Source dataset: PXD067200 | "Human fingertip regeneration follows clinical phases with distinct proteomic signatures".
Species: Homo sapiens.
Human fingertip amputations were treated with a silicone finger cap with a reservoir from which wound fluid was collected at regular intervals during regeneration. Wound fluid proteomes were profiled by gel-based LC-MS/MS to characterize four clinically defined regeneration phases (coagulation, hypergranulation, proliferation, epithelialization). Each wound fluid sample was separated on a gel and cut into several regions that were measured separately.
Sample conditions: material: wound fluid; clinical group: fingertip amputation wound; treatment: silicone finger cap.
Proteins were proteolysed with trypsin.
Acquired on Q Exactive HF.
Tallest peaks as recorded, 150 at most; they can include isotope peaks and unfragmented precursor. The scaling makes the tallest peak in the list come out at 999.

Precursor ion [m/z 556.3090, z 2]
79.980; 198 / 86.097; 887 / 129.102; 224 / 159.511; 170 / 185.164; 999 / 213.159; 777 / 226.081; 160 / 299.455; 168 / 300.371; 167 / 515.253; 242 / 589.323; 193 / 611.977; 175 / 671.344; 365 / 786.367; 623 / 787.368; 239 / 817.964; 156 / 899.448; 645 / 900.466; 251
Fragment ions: imm(L/I) 86.10, a2 185.16, b2 213.16, y4 515.25, y6 671.34, y7 786.37, y7 iso1 787.37, y8 899.45
Leading candidate: VLLDGVQ(+0.98)NPR
Confidence: 0.55
Not ruled out: VLLDGVQN(+0.98)PR - 0.30
Too few site-determining ions to place the modification firmly.
Organism: Homo sapiens | Observed mass: 1110.603 Da